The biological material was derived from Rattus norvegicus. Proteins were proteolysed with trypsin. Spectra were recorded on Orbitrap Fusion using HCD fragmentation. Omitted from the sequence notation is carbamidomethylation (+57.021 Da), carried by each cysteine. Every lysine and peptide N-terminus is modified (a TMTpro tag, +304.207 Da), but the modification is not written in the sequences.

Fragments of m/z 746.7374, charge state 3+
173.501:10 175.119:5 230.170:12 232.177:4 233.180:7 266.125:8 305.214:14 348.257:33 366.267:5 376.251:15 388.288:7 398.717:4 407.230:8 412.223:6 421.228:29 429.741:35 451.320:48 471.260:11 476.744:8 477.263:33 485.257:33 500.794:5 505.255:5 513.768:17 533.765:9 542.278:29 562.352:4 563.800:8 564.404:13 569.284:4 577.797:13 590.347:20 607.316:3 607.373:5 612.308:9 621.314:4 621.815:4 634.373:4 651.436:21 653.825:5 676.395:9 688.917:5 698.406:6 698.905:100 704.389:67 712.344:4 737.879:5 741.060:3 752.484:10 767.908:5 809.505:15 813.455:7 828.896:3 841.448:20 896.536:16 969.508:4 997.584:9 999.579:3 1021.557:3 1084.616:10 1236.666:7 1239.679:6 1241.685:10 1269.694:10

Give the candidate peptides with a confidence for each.
1) GDLNHQGGASTSGTSLK: near certain, 99%

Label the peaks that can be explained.
y1 (451.32), y2 (564.40), y3 (651.44), y4 (752.48), y5 (809.51), y6 (896.54), y7 (997.58), y8 (1084.62), y11 (1269.69), y13++ (767.91), b2 (477.26), b3 (590.35), b4 (704.39), b5 (841.45), b5++ (421.23), b6 (969.51), b6++ (485.26), b7++ (513.77), b8++ (542.28), b9++ (577.80), b10++ (621.31), b5-H2O++ (412.22), b6-NH3++ (476.74), b7-NH3++ (505.26), b8-NH3++ (533.77), b9-NH3++ (569.28), b10-H2O++ (612.31), b15-H2O++ (828.90), a3 (562.35), a4 (676.40), a5 (813.46), precursor-NH3+++ (741.06), internal HQ (266.13), tag ion (305.21), b10++ 13C (621.82)